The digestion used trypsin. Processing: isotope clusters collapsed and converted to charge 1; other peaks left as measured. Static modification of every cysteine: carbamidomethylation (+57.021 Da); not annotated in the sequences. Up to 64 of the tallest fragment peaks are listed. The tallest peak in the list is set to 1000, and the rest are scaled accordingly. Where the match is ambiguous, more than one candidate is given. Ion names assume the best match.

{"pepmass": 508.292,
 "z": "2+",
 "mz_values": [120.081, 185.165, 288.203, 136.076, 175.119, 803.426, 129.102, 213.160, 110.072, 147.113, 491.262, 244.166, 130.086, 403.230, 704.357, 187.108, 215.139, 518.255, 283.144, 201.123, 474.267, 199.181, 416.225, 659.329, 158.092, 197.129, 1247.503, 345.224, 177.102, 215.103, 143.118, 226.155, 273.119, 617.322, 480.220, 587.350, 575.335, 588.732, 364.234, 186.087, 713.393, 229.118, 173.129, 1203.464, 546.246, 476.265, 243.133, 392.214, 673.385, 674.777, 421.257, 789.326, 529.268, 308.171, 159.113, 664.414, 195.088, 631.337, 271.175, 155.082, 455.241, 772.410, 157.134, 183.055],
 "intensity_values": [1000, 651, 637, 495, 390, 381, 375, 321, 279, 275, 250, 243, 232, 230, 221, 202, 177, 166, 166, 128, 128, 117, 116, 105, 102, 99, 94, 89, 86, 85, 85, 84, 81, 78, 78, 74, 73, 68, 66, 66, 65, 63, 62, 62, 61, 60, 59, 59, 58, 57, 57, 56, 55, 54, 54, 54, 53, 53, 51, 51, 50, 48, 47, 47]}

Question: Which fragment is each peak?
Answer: {"175.12": "y1 +R", "288.20": "y2 +L", "403.23": "y3 +D", "518.26": "y4 +N[Deamidated]", "617.32": "y5 +V", "704.36": "y6 +S", "803.43": "y7 +V", "213.16": "b2 +LV", "158.09": "y1-NH3", "271.18": "y2-NH3", "185.17": "a2"}

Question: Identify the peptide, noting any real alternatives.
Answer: LVVSVN[Deamidated]DLR
Match probability: 99%

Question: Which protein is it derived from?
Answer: DNA replication licensing factor MCM3 (LOC118269633, A0A2H1WWS3, Spodoptera frugiperda), residues 45 to 53.

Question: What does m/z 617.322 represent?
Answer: m/z: 617.322 | Ion: y5 | Description: the last 5 residues (VNDLR), charge 1+

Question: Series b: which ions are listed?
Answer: b2.

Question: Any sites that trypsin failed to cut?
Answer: Missed sites: 0.